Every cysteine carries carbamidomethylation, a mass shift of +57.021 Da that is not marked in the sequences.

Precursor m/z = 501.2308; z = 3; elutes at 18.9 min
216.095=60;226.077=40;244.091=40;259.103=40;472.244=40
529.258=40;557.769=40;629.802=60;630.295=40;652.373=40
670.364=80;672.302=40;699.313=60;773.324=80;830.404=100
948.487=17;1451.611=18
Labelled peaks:
- 670.364: y(6)+
- 830.404: y(7)+
- 472.244: y(8)++
- 529.258: y(9)++
- 557.769: y(10)++
- 629.802: y(12)++
- 244.091: b(2)+
- 672.302: b(7)+
- 216.095: a(2)+
- 259.103: int. SGN
First choice: NEGSGNLCGLTHSR (90%)
Mass error: -2.2 ppm
Bonds covered: 6 of 13
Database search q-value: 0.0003
Protein match: threonine--tRNA ligase (LOC101508767, A0A1S2Y982)
Organism: Cicer arietinum

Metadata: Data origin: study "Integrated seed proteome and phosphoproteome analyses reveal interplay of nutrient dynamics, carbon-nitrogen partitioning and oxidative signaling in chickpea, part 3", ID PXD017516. Material from Cicer arietinum was analysed. The sample: material: seed; extract: TiO2 phosphopeptide enrichment. Peptides were generated by digestion with trypsin. Tandem mass spectra were obtained on TripleTOF 6600.